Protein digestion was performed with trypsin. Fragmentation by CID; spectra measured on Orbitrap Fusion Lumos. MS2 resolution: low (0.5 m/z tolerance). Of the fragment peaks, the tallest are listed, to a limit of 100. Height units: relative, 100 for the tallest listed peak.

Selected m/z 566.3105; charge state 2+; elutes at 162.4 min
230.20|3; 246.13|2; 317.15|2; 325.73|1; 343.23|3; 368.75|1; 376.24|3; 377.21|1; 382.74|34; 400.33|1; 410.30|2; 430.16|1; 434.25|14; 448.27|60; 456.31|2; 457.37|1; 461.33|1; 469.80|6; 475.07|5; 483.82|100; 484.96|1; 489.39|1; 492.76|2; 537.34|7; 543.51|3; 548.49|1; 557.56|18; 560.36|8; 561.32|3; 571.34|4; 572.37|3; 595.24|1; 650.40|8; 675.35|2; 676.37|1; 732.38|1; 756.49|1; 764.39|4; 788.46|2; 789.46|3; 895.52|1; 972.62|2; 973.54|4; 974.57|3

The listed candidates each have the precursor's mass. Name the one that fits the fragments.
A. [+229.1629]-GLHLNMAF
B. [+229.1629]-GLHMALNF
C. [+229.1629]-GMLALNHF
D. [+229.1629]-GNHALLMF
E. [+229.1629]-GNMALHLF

[+229.1629]-GLHLNMAF, option A.

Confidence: very high
Peak identities: 483.82 b7²⁺; 448.27 b6²⁺; 382.74 b5²⁺; 557.56 parent-H2O²⁺; 650.40 b4; 537.34 b3; 764.39 b5